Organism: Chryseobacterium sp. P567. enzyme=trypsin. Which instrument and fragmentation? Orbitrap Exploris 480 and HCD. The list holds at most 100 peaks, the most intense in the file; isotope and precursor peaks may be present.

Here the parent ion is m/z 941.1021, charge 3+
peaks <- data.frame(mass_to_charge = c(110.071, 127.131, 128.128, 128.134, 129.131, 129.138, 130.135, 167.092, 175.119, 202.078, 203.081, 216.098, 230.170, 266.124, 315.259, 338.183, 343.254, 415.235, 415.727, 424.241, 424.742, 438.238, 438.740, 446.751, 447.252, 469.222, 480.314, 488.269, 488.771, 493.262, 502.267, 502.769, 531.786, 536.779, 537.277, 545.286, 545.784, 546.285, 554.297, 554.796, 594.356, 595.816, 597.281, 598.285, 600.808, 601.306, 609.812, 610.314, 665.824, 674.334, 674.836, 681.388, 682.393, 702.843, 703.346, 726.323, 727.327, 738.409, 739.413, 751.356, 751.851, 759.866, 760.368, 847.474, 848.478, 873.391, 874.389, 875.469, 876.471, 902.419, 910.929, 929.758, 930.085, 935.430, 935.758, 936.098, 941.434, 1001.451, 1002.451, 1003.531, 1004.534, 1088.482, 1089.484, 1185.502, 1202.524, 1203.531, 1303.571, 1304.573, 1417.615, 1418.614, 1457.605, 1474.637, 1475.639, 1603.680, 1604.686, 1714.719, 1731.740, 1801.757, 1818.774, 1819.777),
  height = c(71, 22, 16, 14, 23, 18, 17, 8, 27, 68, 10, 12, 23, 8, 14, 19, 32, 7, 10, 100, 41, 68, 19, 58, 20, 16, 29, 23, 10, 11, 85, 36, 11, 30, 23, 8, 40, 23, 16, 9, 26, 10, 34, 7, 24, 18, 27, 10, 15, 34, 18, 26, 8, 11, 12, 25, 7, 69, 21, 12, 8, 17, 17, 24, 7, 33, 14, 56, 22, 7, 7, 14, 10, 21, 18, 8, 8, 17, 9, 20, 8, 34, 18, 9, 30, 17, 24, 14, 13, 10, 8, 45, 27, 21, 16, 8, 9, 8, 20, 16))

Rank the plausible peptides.
[+229.1629]-LHNSGHQSQEGNTNSQFEQMYR [99%]

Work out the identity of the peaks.
502.267 b7²⁺ | 110.071 imm. H | 738.409 b5 | 438.238 b6²⁺ | 875.469 b6 | 1474.637 y12 | 545.784 b8²⁺ | 502.769 b7²⁺ isotope | 1088.482 y8 | 674.334 b10²⁺ | 597.281 y4 | 873.391 y6 | 343.254 b1 | 536.779 b8-H2O²⁺ | 1202.524 y9 | 480.314 b2 | 1475.639 y12 isotope | 175.119 y1 | 609.812 b9²⁺ | 594.356 b3 | 681.388 b4 | 726.323 y5 | 847.474 a6 | 1303.571 y10 | 600.808 b9-H2O²⁺ | 129.131 reporter ion | 230.170 whole tag | 546.285 b8²⁺ isotope | 537.277 b8-H2O²⁺ isotope | 876.471 b6 isotope | 127.131 reporter ion | 739.413 b5 isotope | 1603.680 y13 | 935.430 parent-NH3³⁺ | 1818.774 y15 | 1003.531 b7 | 438.740 b6²⁺ isotope | 338.183 y2 | 1089.484 y8 isotope | 601.306 b9-H2O²⁺ isotope | 674.836 b10²⁺ isotope | 129.138 reporter ion | 935.758 parent-NH3³⁺ isotope | 1001.451 y7 | 760.368 b12²⁺ isotope | 130.135 reporter ion | 759.866 b12²⁺ | 1203.531 y9 isotope | 128.128 reporter ion | 469.222 y3 | 1604.686 y13 isotope | 1819.777 y15 isotope | 665.824 b10-NH3²⁺ | 874.389 y6 isotope | 128.134 reporter ion | 1304.573 y10 isotope | 315.259 a1 | 1417.615 y11 | 703.346 b11²⁺ isotope | 751.356 b12-NH3²⁺ | 216.098 int QS | 493.262 b7-H2O²⁺ | 702.843 b11²⁺ | 610.314 b9²⁺ isotope | 1418.614 y11 isotope | 1731.740 y14 | 1002.451 y7 isotope | 1185.502 y9-NH3 | 1004.534 b7 isotope | 1801.757 y15-NH3 | 1714.719 y14-NH3 | 682.393 b4 isotope | 936.098 parent-NH3³⁺ 2nd isotope | 1457.605 y12-NH3 | 751.851 b12-NH3²⁺ isotope | 266.124 int HQ | 848.478 a6 isotope | 727.327 y5 isotope | 910.929 b15²⁺ | 902.419 b15-NH3²⁺ | 598.285 y4 isotope